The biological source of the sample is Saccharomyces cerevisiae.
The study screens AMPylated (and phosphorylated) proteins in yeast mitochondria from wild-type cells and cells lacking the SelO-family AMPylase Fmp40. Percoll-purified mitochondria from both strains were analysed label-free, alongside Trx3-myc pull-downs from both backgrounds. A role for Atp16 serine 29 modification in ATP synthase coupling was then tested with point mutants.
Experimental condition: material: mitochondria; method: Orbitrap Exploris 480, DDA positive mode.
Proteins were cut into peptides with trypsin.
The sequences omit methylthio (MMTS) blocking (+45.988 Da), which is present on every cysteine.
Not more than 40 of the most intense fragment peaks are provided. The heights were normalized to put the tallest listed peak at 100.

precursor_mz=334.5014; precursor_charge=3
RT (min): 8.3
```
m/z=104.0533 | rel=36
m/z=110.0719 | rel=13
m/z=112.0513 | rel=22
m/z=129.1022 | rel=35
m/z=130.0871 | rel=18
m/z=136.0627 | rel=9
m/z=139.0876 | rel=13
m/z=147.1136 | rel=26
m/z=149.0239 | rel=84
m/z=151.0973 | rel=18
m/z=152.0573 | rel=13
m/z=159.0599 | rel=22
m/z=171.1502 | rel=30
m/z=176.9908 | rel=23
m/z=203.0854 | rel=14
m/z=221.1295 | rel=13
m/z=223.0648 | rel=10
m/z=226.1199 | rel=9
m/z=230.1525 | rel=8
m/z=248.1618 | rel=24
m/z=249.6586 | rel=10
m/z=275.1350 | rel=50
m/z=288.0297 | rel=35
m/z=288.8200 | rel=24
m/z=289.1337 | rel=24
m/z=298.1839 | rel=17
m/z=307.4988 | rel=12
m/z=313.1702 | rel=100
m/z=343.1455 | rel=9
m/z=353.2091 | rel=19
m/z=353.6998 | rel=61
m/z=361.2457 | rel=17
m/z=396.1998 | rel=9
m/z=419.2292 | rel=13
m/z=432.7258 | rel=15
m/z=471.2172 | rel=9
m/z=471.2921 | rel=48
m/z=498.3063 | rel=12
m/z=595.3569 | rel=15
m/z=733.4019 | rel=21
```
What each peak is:
y1 +K: 147.1136
y2 +T: 248.1618
y3 +L: 361.2457
y4 +H: 498.3063
y4²⁺: 249.6586
y5 +P: 595.3569
y5²⁺: 298.1839
y1-H2O: 129.1022
y1-NH3: 130.0871
y2-H2O: 230.1525
y6-H2O²⁺: 353.2091
y6-NH3²⁺: 353.6998
b3-CH4SO: 343.1455
precursor-CH4SO³⁺: 313.1702
immonium M: 104.0533
immonium H: 110.0719
Possible sequences:
#1 M(ox)MQPHLTK 0.65
#2 MM(ox)QPHLTK 0.30